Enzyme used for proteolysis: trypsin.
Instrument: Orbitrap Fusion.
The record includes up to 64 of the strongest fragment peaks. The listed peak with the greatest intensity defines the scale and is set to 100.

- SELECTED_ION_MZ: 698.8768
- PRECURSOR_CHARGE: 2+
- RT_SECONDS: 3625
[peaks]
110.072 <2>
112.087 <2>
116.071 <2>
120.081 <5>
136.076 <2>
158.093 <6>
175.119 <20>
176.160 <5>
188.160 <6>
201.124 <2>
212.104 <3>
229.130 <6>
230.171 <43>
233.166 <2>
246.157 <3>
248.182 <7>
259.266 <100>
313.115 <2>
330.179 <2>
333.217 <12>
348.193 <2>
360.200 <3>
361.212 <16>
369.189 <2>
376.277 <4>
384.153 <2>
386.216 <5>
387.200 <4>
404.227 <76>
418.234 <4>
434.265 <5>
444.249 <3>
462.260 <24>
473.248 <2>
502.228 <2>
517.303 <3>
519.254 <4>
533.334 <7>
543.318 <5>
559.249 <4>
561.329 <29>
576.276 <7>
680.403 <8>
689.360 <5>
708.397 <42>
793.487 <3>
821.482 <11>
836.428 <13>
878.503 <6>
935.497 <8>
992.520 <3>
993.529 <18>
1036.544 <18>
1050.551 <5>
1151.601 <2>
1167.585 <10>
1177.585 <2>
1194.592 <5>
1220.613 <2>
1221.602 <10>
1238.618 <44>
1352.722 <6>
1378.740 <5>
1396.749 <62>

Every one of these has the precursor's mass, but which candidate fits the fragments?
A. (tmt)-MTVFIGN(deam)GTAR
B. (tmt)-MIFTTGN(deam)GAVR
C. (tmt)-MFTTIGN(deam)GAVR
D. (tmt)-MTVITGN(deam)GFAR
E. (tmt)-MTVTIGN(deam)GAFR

Candidate A: (tmt)-MTVFIGN(deam)GTAR.

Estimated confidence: confident
Ions assigned:
- y(1), 175.119
- y(2), 246.157
- y(4), 404.227
- y(5), 519.254
- y(6), 576.276
- y(7), 689.360
- y(8), 836.428
- y(9), 935.497
- y(10), 1036.544
- b(1), 361.212
- b(2), 462.260
- b(3), 561.329
- b(4), 708.397
- b(5), 821.482
- b(6), 878.503
- b(7), 993.529
- b(8), 1050.551
- b(9), 1151.601
- y(1)-NH3, 158.093
- y(2)-NH3, 229.130
- y(3)-NH3, 330.179
- y(4)-H2O, 386.216
- y(4)-NH3, 387.200
- y(5)-NH3, 502.228
- y(6)-NH3, 559.249
- b(2)-H2O, 444.249
- b(3)-H2O, 543.318
- a(1), 333.217
- a(2), 434.265
- a(3), 533.334
- a(4), 680.403
- a(5), 793.487
- precursor, 1396.749
- TV internal, 201.124
- TVF internal, 348.193
- immonium R-NH3, 112.087
- immonium F, 120.081
- cleaved tag, 230.171